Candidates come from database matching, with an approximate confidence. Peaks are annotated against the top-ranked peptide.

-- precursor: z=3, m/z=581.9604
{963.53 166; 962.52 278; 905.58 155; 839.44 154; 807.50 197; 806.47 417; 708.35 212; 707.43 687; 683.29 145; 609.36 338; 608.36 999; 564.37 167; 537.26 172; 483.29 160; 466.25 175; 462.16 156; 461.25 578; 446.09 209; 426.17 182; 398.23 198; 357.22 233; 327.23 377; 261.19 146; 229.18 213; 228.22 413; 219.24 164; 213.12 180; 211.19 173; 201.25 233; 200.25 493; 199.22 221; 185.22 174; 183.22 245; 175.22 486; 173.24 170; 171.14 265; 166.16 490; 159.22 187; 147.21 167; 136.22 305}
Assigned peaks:
mz,ion
175.22,y1 +R
461.25,y4 +GND
608.36,y5 +F
707.43,y6 +V
806.47,y7 +V
905.58,y8 +V
962.52,y9 +G
228.22,b2 +NL
357.22,b3 +E
683.29,b6 +PDN
839.44,b8 +VG
211.19,b2-NH3
200.25,a2
462.16,y4 iso1
609.36,y5 iso1
708.35,y6 iso1
807.50,y7 iso1
963.53,y9 iso1
Candidates, best first:
- NLEPDNVGVVVFGNDR (near certain)
Calculated mass: 1742.8588 Da; Precursor error: +0.3 ppm; Backbone bonds with an ion: 10 of 15; From protein: ATP synthase subunit alpha (409114, A0A7M7R5I4); Position in protein: 102-117; Termini: one end was not made by the enzyme; Residues the ladder does not order: N1-L2, P4-N6, G13-D15

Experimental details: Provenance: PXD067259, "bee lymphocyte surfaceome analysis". Derived from Apis mellifera. Recorded for this sample: material: hemocytes; extract: cell-surface tryptic shaving peptides. Digestion enzyme: trypsin. Fragmentation by HCD; spectra measured on Orbitrap Exploris 240. Fragment tolerance: 0.5 m/z.